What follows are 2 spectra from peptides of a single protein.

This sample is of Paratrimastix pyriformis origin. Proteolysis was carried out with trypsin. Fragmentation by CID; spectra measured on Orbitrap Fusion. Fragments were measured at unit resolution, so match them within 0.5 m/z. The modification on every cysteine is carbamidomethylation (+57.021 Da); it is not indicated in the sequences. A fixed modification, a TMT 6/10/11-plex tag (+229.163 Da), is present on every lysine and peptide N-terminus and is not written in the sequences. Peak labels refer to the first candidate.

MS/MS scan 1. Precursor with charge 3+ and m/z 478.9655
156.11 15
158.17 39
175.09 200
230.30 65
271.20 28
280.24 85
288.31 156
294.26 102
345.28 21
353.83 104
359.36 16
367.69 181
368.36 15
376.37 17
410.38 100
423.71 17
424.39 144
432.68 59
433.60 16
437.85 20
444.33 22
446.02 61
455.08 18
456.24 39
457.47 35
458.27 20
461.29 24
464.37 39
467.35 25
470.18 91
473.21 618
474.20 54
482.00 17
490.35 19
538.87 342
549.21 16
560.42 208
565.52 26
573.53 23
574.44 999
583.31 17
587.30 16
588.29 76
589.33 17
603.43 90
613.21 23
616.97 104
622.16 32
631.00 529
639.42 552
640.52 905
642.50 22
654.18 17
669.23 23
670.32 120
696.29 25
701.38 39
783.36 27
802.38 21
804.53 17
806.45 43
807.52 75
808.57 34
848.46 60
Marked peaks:
ion	m/z
y1	175.09
y2	288.31
y5	588.29
y6	701.38
y7	848.46
b1^2	294.26
b2^2	367.69
b3^2	424.39
b5^2	538.87
b6^2	574.44
b7^2	631.00
y1-17	158.17
y2-17	271.20
y4-17	456.24
y5 M+1	589.33
Leading candidate: KFIDNAIR
Match probability: 99%

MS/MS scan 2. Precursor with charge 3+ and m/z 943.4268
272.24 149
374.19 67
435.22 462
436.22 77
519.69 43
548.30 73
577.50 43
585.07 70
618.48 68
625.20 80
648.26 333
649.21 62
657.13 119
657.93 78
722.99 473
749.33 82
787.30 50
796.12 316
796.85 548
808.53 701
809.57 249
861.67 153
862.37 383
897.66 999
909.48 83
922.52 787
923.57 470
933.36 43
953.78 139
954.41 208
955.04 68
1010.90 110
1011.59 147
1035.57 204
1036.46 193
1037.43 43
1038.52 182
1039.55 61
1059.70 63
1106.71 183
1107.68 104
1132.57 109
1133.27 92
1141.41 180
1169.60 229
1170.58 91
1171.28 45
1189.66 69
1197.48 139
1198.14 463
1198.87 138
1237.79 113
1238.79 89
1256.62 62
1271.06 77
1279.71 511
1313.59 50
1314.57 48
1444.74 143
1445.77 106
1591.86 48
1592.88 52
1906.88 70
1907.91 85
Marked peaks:
ion	m/z
y2	272.24
y3	435.22
y4	548.30
y6	808.53
y7	922.52
y8	1035.57
y9	1106.71
y10	1237.79
b3	618.48
b4	749.33
b5	909.48
b6	1038.52
b7	1169.60
b8	1256.62
b9	1313.59
b10	1444.74
b10^2	722.99
b11	1591.86
b11^2	796.12
b13^2	897.66
b14	1906.88
b14^2	953.78
b15^2	1010.90
b16^2	1059.70
b17^2	1141.41
b18^2	1197.48
y3 M+1	436.22
y6 M+1	809.57
y7 M+1	923.57
b6 M+1	1039.55
y9 M+1	1107.68
b7 M+1	1170.58
y10 M+1	1238.79
b9 M+1	1314.57
b10 M+1	1445.77
b11 M+1	1592.88
b14 M+1	1907.91
Leading candidate: ICDMCEMSGMFMALNPYLYPR
Match probability: 99%

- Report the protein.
  phosphoenolpyruvate carboxykinase (GTP) (PAPYR_1883, A0ABQ8UUK3).

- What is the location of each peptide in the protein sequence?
  KFIDNAIR (50-57), ICDMCEMSGMFMALNPYLYPR (77-97).

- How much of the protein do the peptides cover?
  The peptides cover 29 of the 732 residues, i.e. 4%.